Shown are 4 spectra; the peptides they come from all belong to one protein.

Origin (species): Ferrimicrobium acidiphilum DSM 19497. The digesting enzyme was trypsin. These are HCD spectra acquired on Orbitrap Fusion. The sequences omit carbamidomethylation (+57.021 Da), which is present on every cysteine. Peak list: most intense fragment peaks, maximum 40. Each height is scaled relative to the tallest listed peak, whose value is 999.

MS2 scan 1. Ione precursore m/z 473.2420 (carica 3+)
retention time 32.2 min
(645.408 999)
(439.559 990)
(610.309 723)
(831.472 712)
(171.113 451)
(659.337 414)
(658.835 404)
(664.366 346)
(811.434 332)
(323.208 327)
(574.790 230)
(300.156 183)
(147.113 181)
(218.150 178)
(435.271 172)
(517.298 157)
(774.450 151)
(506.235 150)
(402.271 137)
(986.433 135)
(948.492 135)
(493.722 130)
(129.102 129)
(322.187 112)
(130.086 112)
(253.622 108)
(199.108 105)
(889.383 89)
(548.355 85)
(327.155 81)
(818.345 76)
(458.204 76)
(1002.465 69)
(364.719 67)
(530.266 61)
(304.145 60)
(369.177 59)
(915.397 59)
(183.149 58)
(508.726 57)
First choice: TPAAQ[Deamidated]HFFDALAK, probability 0.95
Fragment annotation:
147.113,y(1)
218.150,y(2)
402.271,y(4)
517.298,y(5)
664.366,y(6)
811.434,y(7)
948.492,y(8)
574.790,y(10)(2+)
610.309,y(11)(2+)
658.835,y(12)(2+)
439.559,y(12)(3+)
199.108,b(2)
304.145,b(6)(2+)
508.726,b(9)(2+)
129.102,y(1)-H2O
130.086,y(1)-NH3
530.266,y(9)-H2O(2+)
171.113,a(2)
300.156,int. DAL
369.177,int. PAAQ[Deamidated]
506.235,int. PAAQ[Deamidated]H
659.337,y(12)(2+)+i

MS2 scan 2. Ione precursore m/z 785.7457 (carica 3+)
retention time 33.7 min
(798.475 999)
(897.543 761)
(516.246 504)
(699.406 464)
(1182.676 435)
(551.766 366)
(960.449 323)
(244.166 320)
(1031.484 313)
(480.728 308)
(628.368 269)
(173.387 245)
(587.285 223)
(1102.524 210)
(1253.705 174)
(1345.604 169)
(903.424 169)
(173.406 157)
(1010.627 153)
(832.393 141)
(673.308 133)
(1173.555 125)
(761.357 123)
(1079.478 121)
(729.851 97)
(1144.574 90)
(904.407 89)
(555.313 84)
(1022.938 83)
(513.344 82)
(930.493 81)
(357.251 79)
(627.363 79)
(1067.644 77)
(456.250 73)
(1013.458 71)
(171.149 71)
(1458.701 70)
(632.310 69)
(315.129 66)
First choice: VVGSM[Oxidation]AAEAAGAAAN[Deamidated]GLVVAN[Deamidated]GVIPK, probability 0.99
Fragment annotation:
244.166,y(2)
357.251,y(3)
513.344,y(5)
628.368,y(6)
699.406,y(7)
798.475,y(8)
897.543,y(9)
1010.627,y(10)
1067.644,y(11)
1182.676,y(12)
1253.705,y(13)
627.363,y(13)(2+)
632.310,b(7)
761.357,b(8)
832.393,b(9)
903.424,b(10)
960.449,b(11)
1031.484,b(12)
1102.524,b(13)
1173.555,b(14)
1345.604,b(16)
1458.701,b(17)
171.149,a(2)
315.129,int. AAN[Deamidated]G

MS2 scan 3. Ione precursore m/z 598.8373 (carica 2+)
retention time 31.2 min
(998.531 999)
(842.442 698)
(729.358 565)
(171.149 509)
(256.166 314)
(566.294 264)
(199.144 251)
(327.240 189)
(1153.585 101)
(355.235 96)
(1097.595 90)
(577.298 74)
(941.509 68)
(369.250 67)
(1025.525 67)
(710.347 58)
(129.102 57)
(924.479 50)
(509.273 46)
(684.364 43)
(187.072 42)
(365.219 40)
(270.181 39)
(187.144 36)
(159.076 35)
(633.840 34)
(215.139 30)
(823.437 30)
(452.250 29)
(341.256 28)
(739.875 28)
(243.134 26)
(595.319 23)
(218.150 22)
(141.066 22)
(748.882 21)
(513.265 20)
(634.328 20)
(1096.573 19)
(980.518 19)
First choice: VVGVIYGGSFAK, probability 0.99
Fragment annotation:
218.150,y(2)
365.219,y(3)
452.250,y(4)
509.273,y(5)
566.294,y(6)
729.358,y(7)
842.442,y(8)
941.509,y(9)
998.531,y(10)
1097.595,y(11)
199.144,b(2)
256.166,b(3)
355.235,b(4)
129.102,y(1)-H2O
924.479,y(9)-NH3
980.518,y(10)-H2O
171.149,a(2)
327.240,a(4)
270.181,int. GVI
369.250,int. VGVI

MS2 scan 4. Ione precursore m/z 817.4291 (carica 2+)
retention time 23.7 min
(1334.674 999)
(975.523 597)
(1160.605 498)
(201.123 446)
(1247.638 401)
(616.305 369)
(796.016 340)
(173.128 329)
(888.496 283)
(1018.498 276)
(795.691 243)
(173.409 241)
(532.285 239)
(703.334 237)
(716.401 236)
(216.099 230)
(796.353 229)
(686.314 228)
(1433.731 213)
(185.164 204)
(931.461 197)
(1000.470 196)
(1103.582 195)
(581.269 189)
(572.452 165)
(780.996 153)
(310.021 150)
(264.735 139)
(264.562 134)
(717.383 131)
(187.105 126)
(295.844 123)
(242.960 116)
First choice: TVVSSGQSATALAATNR, probability 0.99
Fragment annotation:
532.285,y(5)
716.401,y(7)
888.496,y(9)
975.523,y(10)
1103.582,y(11)
1160.605,y(12)
1247.638,y(13)
1334.674,y(14)
1433.731,y(15)
717.383,y(15)(2+)
201.123,b(2)
173.128,a(2)
216.099,int. QS

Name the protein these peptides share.
NMT1/THI5 like protein (FEAC_16880, A0A0D8FTJ8).

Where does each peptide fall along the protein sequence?
TVVSSGQSATALAATNR (75-91), VVGSMAAEAAGAAANGLVVANGVIPK (115-140), VVGVIYGGSFAK (232-243), TPAAQHFFDALAK (244-256).

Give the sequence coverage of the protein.
20%, that is 68 of 341 residues.